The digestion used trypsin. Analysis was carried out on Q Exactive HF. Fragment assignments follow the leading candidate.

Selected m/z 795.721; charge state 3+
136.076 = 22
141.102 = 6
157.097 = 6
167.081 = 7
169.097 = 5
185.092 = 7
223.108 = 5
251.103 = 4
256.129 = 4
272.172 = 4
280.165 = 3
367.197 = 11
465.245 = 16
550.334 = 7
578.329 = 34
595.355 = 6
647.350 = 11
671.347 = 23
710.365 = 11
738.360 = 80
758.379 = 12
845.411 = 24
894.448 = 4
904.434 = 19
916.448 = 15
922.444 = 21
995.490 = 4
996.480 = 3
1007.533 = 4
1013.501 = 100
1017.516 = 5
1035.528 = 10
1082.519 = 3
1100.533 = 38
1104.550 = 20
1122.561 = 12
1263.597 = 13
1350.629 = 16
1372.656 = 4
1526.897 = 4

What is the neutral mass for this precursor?
2384.141 Da, the result of (m/z minus 1.00728) times 3.

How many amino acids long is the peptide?
Number of residues: 19.

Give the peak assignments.
y2 +PR at 272.17; y6 at 671.35; y7 +S at 758.38; y8 +S at 845.41; y9 +A at 916.45; y10 +P at 1013.50; y11 +S at 1100.53; y12 +Y at 1263.60; y13 +S at 1350.63; b1 +(tmtpro)-C(cam) at 465.25; b2 +I at 578.33; b3 +C(cam) at 738.36; b5 +PS at 922.44; b6 +L at 1035.53; b7 +S at 1122.56; b9 +YS at 1372.66; y10-H2O at 995.49; y10-NH3 at 996.48; y11-H2O at 1082.52; b6-H2O at 1017.52; b7-H2O at 1104.55; a2 at 550.33; a3 at 710.37; a5 at 894.45; a6 at 1007.53; internal-PA-CO at 141.10; internal-PS-CO at 157.10; internal-PS-H2O at 167.08; internal-PA at 169.10; internal-PS at 185.09; internal-SY-CO at 223.11; internal-SY at 251.10; internal-SPA at 256.13; imm. Y at 136.08

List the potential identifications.
(tmtpro)-C(cam)IC(cam)PSLSYSPASSPQSSPR (99%)

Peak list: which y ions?
y2, y6, y7, y8, y9, y10, y11, y12 and y13.

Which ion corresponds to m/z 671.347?
For m/z 671.347, the assignment is y6: the last 6 residues (PQSSPR), charge 1+.